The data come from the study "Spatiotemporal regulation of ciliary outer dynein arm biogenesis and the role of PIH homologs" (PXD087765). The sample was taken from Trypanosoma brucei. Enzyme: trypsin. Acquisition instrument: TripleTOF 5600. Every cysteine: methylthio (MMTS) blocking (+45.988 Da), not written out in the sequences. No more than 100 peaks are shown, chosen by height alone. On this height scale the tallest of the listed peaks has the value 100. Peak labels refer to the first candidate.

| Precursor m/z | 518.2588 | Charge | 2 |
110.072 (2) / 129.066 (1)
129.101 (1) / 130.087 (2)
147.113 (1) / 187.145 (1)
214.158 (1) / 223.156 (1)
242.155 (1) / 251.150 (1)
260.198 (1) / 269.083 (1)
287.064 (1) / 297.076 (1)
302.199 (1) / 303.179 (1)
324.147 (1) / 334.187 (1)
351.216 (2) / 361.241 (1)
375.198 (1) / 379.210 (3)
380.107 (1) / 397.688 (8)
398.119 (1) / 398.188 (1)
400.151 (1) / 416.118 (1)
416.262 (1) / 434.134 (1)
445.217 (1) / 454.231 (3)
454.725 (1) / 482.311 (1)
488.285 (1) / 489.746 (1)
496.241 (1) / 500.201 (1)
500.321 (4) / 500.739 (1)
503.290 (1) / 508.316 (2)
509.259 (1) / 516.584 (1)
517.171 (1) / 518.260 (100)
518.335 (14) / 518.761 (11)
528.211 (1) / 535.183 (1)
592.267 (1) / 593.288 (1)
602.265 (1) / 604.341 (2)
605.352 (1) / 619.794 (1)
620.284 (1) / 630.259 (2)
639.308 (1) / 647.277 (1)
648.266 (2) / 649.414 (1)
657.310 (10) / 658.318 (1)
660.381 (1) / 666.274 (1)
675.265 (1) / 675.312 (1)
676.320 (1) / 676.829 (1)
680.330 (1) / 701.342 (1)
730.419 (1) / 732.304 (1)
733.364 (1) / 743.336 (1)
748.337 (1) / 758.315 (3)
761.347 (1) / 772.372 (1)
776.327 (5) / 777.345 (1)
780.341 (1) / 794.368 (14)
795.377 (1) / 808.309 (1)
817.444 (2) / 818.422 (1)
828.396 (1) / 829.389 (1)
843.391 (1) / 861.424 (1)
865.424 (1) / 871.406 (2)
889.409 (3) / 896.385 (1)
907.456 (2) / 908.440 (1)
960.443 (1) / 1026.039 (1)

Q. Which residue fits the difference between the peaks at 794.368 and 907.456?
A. A gap of 113.088 fits leucine or isoleucine (L/I), residue mass 113.084.

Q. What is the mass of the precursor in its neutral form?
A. Result 1034.503 Da; calc: (m/z − 1.00728) × 2.

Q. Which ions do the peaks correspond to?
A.
147.113: y1 +K
260.198: y2 +L
361.241: y3 +T
508.316: y4 +F
657.310: y5 +C
794.368: y6 +H
397.688: y6²⁺
907.456: y7 +I
454.231: y7²⁺
489.746: y8²⁺ +A
129.066: b2 +GA
242.155: b3 +I
379.210: b4 +H
528.211: b5 +C
675.265: b6 +F
776.327: b7 +T
889.409: b8 +L
445.217: b8²⁺
129.101: y1-H2O
130.087: y1-NH3
639.308: y5-H2O
777.345: y6-NH3
758.315: b7-H2O
871.406: b8-H2O
214.158: a3
351.216: a4
647.277: a6
748.337: a7
861.424: a8
509.259: precursor-H2O²⁺
518.260: precursor²⁺
223.156: internal-IH-CO
251.150: internal-IH
269.083: internal-CF-CO
287.064: internal-HC
297.076: internal-CF
380.107: internal-CFT-H2O
398.119: internal-CFT
400.151: internal-IHC
434.134: internal-HCF
535.183: internal-HCFT
110.072: immonium H
398.188: y6²⁺ M+1
454.725: y7²⁺ M+1
518.761: precursor²⁺ M+1
658.318: y5 M+1
795.377: y6 M+1

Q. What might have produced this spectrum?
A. GAIHCFTLK [0.99]

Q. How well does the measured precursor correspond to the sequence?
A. The error is -1.1 ppm relative to the theoretical m/z of 518.2593.

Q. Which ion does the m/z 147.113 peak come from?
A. m/z 147.113 corresponds to y1, i.e. the last residue (K), charge 1+.